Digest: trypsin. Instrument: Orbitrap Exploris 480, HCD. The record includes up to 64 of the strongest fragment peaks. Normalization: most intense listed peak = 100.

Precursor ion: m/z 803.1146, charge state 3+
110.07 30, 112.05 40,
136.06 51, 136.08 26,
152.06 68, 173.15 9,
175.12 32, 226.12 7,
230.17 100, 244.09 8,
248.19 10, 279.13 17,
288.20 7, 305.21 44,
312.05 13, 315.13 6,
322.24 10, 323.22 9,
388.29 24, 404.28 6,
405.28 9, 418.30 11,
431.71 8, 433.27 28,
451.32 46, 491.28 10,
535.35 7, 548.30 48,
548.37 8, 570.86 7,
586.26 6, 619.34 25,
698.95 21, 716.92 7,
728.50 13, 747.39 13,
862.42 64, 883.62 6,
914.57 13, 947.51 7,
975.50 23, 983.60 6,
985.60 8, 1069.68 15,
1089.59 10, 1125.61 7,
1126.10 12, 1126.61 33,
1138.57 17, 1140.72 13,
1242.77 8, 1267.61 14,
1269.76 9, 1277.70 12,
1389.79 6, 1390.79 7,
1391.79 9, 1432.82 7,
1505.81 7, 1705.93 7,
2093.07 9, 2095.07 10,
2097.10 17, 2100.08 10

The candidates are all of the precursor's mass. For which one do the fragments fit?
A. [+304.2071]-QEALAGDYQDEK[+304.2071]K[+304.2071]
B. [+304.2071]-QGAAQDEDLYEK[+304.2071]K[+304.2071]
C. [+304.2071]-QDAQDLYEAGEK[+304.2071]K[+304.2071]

Answer: C
The b and y ions that match come to 3 for A, 3 for B and 17 for C.

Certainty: confident
Peak assignments: immonium Y 136.08; whole tag 305.21; internal-DAQ 315.13; a1 405.28; b1 433.27; y1 451.32; y4++ 535.35; b2 548.30; y5++ 570.86; b3 619.34; y7++ 716.92; b4 747.39; b5 862.42; y2 883.62; a6 947.51; b6 975.50; y4 1069.68; b7 1138.57; y5 1140.72; b8 1267.61; y6 1269.76; y7 1432.82